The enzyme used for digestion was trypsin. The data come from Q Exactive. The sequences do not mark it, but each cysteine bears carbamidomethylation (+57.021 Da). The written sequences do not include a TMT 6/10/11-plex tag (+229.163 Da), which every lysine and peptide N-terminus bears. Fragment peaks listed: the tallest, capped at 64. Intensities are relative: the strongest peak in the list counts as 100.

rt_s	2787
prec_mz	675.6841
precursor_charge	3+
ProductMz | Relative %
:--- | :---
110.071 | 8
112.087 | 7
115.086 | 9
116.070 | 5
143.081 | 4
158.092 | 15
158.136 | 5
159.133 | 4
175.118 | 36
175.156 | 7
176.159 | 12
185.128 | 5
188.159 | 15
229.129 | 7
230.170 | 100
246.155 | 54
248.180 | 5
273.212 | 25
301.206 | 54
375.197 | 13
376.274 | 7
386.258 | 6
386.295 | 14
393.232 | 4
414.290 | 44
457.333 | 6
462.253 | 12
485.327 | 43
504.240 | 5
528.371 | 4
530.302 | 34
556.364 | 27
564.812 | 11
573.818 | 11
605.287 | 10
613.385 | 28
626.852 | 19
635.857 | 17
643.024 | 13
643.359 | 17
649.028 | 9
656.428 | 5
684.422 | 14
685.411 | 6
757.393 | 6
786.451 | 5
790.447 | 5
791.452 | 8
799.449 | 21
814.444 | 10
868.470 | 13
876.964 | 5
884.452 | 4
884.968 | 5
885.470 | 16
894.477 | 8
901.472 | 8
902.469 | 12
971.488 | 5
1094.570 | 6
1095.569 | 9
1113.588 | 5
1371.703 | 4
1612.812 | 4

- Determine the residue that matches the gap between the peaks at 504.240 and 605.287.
  Gap: 101.047 | Match: threonine (T) | Residue mass: 101.048

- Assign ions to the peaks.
  175.118 = y1, 246.155 = y2, 375.197 = y3, 504.240 = y4, 605.287 = y5, 530.302 = y7^2+, 301.206 = b1, 414.290 = b2, 485.327 = b3, 556.364 = b4, 613.385 = b5, 684.422 = b6, 799.449 = b7, 158.092 = y1-17, 229.129 = y2-17, 564.812 = y8-98^2+, 1371.703 = y11-98, 757.393 = y13-98^2+, 868.470 = b8-98, 273.212 = a1, 386.295 = a2, 457.333 = a3, 528.371 = a4, 656.428 = a6, 643.024 = p-98^3+, 115.086 = internal AA-28, 143.081 = internal AA, 185.128 = internal LA, 685.411 = internal PKTE, 814.444 = internal PKTEE, 112.087 = R-17 immonium, 230.170 = whole tag, 643.359 = p-98^3+ 13C

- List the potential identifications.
  ALAAGADS(ph)PKTEEAR
Confidence: 0.99

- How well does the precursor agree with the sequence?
  Calculation gives m/z 675.6855, hence an error of -2.0 ppm.

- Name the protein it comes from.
  TBC1 domain family member 10B (TBC1D10B, Q4KMP7), residues 125 to 139.